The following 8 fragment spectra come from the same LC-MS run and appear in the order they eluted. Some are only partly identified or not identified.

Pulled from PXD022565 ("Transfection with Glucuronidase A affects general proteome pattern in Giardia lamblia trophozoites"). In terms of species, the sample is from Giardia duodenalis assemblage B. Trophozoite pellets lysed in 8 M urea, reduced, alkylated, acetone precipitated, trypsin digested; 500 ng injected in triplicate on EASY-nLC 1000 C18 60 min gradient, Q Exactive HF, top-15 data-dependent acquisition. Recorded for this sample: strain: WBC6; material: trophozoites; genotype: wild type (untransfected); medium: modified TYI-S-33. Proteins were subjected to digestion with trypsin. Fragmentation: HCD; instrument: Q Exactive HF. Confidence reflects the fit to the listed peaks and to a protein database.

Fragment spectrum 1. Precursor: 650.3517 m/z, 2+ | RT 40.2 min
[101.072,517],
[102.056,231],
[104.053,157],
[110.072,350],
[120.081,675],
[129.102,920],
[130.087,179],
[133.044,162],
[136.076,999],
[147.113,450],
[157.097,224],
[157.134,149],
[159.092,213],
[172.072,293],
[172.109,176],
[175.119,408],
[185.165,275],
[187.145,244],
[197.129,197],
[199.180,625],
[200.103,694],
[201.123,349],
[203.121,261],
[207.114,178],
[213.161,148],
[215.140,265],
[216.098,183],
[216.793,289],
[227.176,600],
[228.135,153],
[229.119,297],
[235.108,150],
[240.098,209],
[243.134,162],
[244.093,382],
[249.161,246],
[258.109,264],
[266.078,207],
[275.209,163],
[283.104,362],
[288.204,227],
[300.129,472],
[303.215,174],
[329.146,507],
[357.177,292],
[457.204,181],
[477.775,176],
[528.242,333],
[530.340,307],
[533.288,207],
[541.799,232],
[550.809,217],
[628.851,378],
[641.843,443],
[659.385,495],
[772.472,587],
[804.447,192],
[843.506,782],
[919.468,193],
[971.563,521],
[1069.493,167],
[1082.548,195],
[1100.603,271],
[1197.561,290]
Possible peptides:
1. [+43.0058]-GVEQALENIRK, high, 90%
Calculated monoisotopic mass: 1298.6943 Da | Intensity explained: 42% | Precursor neutral mass: 1298.689 Da | Order taken from the database: G1-V2, N8-I9
Identified fragments:
* 147.113 = y1
* 303.215 = y2
* 530.340 = y4
* 659.385 = y5
* 772.472 = y6
* 843.506 = y7
* 971.563 = y8
* 1100.603 = y9
* 550.809 = y9^2
* 200.103 = b2
* 329.146 = b3
* 457.204 = b4
* 528.242 = b5
* 129.102 = y1-H2O
* 130.087 = y1-NH3
* 477.775 = y8-NH3^2
* 541.799 = y9-H2O^2
* 172.109 = a2
* 641.843 = prec-NH3^2
* 357.177 = internal VEQ
* 101.072 = imm Q
* 102.056 = imm E

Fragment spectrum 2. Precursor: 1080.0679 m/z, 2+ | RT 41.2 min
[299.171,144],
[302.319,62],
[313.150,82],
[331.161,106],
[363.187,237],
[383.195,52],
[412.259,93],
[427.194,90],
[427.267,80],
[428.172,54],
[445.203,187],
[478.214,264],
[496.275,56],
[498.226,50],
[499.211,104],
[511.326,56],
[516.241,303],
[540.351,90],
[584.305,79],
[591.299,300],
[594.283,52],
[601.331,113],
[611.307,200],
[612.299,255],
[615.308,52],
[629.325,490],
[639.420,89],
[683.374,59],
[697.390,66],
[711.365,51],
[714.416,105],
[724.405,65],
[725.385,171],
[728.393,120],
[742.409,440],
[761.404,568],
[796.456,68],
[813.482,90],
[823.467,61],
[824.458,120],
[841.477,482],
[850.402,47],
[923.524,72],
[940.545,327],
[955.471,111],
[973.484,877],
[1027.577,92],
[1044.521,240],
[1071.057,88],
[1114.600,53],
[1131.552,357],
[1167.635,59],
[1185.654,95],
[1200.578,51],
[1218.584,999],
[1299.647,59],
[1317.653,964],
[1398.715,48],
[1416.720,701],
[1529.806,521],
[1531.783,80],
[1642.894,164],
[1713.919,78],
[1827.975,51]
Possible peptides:
1. SDKNALLVVSSAPDGIIDSEK at M+1, very high, 99%
Calculated monoisotopic mass: 2157.1165 Da | Intensity explained: 91% | Precursor neutral mass: 2158.121 Da (M+1 peak) | Order taken from the database: S1-K3, P13-D14, G15-I16, S19-K21
Identified fragments:
* 363.187 = y3
* 478.214 = y4
* 591.299 = y5
* 761.404 = y7
* 973.484 = y9
* 1044.521 = y10
* 1131.552 = y11
* 1218.584 = y12
* 1317.653 = y13
* 1416.720 = y14
* 1529.806 = y15
* 1642.894 = y16
* 1713.919 = y17
* 1827.975 = y18
* 331.161 = b3
* 445.203 = b4
* 516.241 = b5
* 629.325 = b6
* 742.409 = b7
* 841.477 = b8
* 940.545 = b9
* 1027.577 = b10
* 1114.600 = b11
* 1185.654 = b12
* 955.471 = y9-H2O
* 1200.578 = y12-H2O
* 1299.647 = y13-H2O
* 1398.715 = y14-H2O
* 313.150 = b3-H2O
* 427.194 = b4-H2O
* 498.226 = b5-H2O
* 499.211 = b5-NH3
* 612.299 = b6-NH3
* 724.405 = b7-H2O
* 725.385 = b7-NH3
* 823.467 = b8-H2O
* 824.458 = b8-NH3
* 923.524 = b9-NH3
* 1167.635 = b12-H2O
* 601.331 = a6
* 714.416 = a7
* 813.482 = a8
* 1071.057 = prec-NH3^2
* 299.171 = internal NAL
* 383.195 = internal PDGI
* 427.267 = internal KNAL
* 496.275 = internal PDGII
* 611.307 = internal PDGIID

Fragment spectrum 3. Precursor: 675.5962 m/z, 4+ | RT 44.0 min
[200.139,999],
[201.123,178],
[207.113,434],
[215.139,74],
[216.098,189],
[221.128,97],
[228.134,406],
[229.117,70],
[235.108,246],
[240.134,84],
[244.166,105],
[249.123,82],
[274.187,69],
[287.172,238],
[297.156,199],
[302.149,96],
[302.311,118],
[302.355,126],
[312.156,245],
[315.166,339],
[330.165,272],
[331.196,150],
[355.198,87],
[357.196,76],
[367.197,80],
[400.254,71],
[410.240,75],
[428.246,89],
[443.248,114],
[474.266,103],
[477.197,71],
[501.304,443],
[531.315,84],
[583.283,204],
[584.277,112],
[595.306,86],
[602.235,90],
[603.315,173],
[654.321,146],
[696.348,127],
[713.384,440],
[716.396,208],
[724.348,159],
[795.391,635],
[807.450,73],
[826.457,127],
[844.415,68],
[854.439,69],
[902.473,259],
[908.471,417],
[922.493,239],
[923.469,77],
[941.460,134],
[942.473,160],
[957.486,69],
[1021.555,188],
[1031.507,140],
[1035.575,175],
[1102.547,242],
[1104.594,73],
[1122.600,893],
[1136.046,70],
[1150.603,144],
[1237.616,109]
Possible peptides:
1. TGGVIPC[+57.0215]GWTPEKNDFIIPDPEKK at M+1, high, 90%
Calculated monoisotopic mass: 2697.3472 Da | Intensity explained: 28% | Precursor neutral mass: 2698.356 Da (M+1 peak) | Order taken from the database: T1-G3, P6-I17, P19-D20, P21-K24
Identified fragments:
* 501.304 = y4
* 713.384 = y6
* 357.196 = y6^2
* 826.457 = y7
* 1136.046 = y19^2
* 795.391 = y20^3
* 216.098 = b3
* 315.166 = b4
* 428.246 = b5
* 696.348 = y6-NH3
* 297.156 = b4-H2O
* 410.240 = b5-H2O
* 724.348 = b8-H2O
* 287.172 = a4
* 400.254 = a5
* 355.198 = internal PEK
* 602.235 = internal PC[+57.0215]GWT

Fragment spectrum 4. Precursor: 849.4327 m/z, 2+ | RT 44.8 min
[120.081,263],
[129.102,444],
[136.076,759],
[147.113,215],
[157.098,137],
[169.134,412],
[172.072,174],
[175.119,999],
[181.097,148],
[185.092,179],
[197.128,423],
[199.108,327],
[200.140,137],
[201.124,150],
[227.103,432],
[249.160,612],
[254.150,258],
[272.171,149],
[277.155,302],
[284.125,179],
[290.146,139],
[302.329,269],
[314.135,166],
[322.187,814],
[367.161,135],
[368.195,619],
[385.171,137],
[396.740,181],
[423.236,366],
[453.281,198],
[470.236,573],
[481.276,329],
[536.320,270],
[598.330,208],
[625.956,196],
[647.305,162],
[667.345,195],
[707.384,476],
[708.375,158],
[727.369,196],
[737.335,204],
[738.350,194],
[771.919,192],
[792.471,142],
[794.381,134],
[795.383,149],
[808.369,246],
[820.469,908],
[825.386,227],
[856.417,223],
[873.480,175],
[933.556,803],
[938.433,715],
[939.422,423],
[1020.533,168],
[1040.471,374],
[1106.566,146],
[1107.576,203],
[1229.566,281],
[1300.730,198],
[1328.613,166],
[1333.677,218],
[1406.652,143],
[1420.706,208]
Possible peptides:
1. YISPESFGIN[+0.9840]GDGVLK at M+1, very low, 35%
Precursor neutral mass: 1696.851 Da (M+1 peak)
Identified fragments:
* 147.113 = y1
* 873.480 = y9
* 1020.533 = y10
* 1107.576 = y11
* 1333.677 = y13
* 667.345 = y13^2
* 1420.706 = y14
* 277.155 = b2
* 129.102 = y1-H2O
* 249.160 = a2
* 120.081 = imm F
* 136.076 = imm Y

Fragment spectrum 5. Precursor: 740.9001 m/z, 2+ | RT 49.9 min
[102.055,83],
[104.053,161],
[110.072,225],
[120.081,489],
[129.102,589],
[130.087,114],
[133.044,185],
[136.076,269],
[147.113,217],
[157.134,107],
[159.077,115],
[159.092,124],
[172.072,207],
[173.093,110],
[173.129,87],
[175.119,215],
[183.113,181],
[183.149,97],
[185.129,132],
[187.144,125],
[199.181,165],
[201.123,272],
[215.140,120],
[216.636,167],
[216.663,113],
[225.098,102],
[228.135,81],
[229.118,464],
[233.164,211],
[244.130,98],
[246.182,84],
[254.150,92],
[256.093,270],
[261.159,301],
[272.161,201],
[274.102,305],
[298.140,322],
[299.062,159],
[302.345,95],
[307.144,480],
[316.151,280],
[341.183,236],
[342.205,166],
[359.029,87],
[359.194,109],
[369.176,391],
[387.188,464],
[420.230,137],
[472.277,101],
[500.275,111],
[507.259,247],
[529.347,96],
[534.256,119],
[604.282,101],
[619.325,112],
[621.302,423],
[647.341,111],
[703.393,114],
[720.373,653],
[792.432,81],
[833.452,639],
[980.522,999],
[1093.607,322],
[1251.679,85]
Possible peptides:
1. LDSALFIVNSLC[+57.0215]K at M+1, very high, 99%
Calculated monoisotopic mass: 1478.7803 Da | Intensity explained: 71% | Precursor neutral mass: 1479.786 Da (M+1 peak) | Order taken from the database: L1-D2
Identified fragments:
* 147.113 = y1
* 307.144 = y2
* 420.230 = y3
* 507.259 = y4
* 621.302 = y5
* 720.373 = y6
* 833.452 = y7
* 980.522 = y8
* 1093.607 = y9
* 1251.679 = y11
* 229.118 = b2
* 316.151 = b3
* 387.188 = b4
* 500.275 = b5
* 647.341 = b6
* 129.102 = y1-H2O
* 130.087 = y1-NH3
* 604.282 = y5-NH3
* 298.140 = b3-H2O
* 369.176 = b4-H2O
* 201.123 = a2
* 359.194 = a4
* 472.277 = a5
* 157.134 = internal AL-CO
* 159.077 = internal SA
* 185.129 = internal AL
* 233.164 = internal LF-CO
* 254.150 = internal SAL-H2O
* 256.093 = internal DSA-H2O
* 261.159 = internal LF
* 272.161 = internal SAL
* 274.102 = internal DSA
* 120.081 = imm F
* 133.044 = imm C(cam)

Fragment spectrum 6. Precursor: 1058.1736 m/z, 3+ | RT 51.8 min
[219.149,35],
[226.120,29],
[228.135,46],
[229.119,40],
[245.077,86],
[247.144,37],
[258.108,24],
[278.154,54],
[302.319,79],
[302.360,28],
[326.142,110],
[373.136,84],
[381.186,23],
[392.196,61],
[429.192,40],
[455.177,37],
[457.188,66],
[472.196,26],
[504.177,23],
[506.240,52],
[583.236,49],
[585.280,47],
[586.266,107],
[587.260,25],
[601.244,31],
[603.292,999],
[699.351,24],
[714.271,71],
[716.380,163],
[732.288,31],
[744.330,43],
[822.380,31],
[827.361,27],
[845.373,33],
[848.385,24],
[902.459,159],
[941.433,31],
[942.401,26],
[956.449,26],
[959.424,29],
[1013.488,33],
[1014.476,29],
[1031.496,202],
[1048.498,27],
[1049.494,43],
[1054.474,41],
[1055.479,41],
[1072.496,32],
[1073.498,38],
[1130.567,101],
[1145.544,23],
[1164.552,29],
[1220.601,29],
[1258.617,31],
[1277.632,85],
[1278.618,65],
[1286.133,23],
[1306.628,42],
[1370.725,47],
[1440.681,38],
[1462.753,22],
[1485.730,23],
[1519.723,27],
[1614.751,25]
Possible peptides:
1. EVDEQMLNIQNKNSSYFVEWIPNNMK at M+2, low, 50%
2. EVDEQMLNIQN[+0.9840]KNSSYFVEWIPNNMK at M+1, very low, 20%
3. EVDEQMLNIQNKN[+0.9840]SSYFVEWIPNNMK at M+1, very low, 20%
Precursor neutral mass: 3171.499 Da (M+2 peak)
Identified fragments (top candidate):
* 278.154 = y2
* 392.196 = y3
* 506.240 = y4
* 603.292 = y5
* 716.380 = y6
* 902.459 = y7
* 1031.496 = y8
* 1130.567 = y9
* 1277.632 = y10
* 1440.681 = y11
* 1614.751 = y13
* 229.119 = b2
* 601.244 = b5
* 732.288 = b6
* 845.373 = b7
* 959.424 = b8
* 1072.496 = b9
* 822.380 = b14^2
* 586.266 = y5-NH3
* 699.351 = y6-NH3
* 1013.488 = y8-H2O
* 1014.476 = y8-NH3
* 455.177 = b4-H2O
* 583.236 = b5-H2O
* 714.271 = b6-H2O
* 827.361 = b7-H2O
* 942.401 = b8-NH3
* 1054.474 = b9-H2O
* 1055.479 = b9-NH3
* 219.149 = internal FV-CO
* 228.135 = internal LN
* 245.077 = internal DE
* 247.144 = internal FV
* 258.108 = internal EQ
* 373.136 = internal DEQ
* 457.188 = internal PNNM
* 504.177 = internal DEQM
* 1073.498 = b9+i

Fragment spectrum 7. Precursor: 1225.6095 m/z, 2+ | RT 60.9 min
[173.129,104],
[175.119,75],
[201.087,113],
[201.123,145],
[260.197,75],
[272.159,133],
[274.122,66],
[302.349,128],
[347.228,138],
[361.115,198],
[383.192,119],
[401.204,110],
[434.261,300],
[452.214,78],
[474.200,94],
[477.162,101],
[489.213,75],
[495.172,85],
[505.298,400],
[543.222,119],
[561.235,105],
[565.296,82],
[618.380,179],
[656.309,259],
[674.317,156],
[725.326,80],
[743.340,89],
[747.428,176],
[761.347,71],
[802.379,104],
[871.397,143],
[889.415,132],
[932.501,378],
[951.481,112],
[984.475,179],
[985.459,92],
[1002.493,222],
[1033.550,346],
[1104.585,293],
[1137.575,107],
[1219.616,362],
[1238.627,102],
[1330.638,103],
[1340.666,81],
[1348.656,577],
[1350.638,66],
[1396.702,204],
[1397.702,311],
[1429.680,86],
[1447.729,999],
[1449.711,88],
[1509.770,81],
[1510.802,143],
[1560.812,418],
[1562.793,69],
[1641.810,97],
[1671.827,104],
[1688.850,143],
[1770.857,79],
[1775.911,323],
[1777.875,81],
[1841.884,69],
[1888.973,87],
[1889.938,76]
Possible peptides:
1. TVAEC[+57.0215]LSQIVEDATGQEIASSIK at M+1, very high, 99%
Calculated monoisotopic mass: 2448.2054 Da | Intensity explained: 76% | Precursor neutral mass: 2449.204 Da (M+1 peak) | Order taken from the database: T1-V2, G15-Q16, I22-K23
Identified fragments:
* 260.197 = y2
* 347.228 = y3
* 434.261 = y4
* 505.298 = y5
* 618.380 = y6
* 747.428 = y7
* 932.501 = y9
* 1033.550 = y10
* 1104.585 = y11
* 1219.616 = y12
* 1348.656 = y13
* 1447.729 = y14
* 1560.812 = y15
* 1688.850 = y16
* 1775.911 = y17
* 1888.973 = y18
* 201.123 = b2
* 272.159 = b3
* 401.204 = b4
* 561.235 = b5
* 674.317 = b6
* 761.347 = b7
* 889.415 = b8
* 1002.493 = b9
* 1330.638 = y13-H2O
* 1671.827 = y16-NH3
* 383.192 = b4-H2O
* 543.222 = b5-H2O
* 656.309 = b6-H2O
* 743.340 = b7-H2O
* 871.397 = b8-H2O
* 984.475 = b9-H2O
* 985.459 = b9-NH3
* 173.129 = a2
* 201.087 = internal AE
* 274.122 = internal C[+57.0215]L
* 361.115 = internal AEC[+57.0215]
* 474.200 = internal AEC[+57.0215]L
* 489.213 = internal C[+57.0215]LSQ

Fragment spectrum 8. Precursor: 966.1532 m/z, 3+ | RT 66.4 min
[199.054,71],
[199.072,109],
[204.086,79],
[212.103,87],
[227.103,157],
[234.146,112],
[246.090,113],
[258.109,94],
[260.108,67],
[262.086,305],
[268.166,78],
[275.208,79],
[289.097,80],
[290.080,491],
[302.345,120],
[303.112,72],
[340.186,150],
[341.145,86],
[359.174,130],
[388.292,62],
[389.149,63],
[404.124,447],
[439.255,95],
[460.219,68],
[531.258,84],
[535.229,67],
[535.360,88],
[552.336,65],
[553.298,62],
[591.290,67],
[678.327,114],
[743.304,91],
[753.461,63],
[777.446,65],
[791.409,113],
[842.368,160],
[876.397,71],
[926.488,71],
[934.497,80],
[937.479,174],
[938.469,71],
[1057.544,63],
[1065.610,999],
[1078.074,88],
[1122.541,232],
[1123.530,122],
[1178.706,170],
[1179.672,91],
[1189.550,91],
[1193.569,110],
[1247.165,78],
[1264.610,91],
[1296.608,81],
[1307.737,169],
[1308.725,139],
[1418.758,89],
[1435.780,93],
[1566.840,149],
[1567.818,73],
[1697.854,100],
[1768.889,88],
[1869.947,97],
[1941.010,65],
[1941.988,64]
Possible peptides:
1. C[+57.0215]ENPELVLATAMMQEIPSQFAFIKK at M+1, very high, 99%
Calculated monoisotopic mass: 2894.4380 Da | Intensity explained: 62% | Precursor neutral mass: 2895.438 Da (M+1 peak) | Order taken from the database: C1-E2, P4-L6, P17-Q19, F20-A21
Identified fragments:
* 275.208 = y2
* 388.292 = y3
* 535.360 = y4
* 753.461 = y6
* 1065.610 = y9
* 1178.706 = y10
* 1307.737 = y11
* 1435.780 = y12
* 1566.840 = y13
* 1697.854 = y14
* 1768.889 = y15
* 1869.947 = y16
* 1941.010 = y17
* 290.080 = b2
* 404.124 = b3
* 743.304 = b6
* 842.368 = b7
* 1418.758 = y12-NH3
* 926.488 = y16-H2O^2
* 262.086 = a2
* 212.103 = internal NP
* 227.103 = internal PE
* 258.109 = internal QE
* 260.108 = internal MQ
* 340.186 = internal PEL
* 341.145 = internal ENP
* 389.149 = internal MQE
* 439.255 = internal PELV
* 460.219 = internal PSQF
* 531.258 = internal PSQFA
* 552.336 = internal PELVL
* 678.327 = internal PSQFAF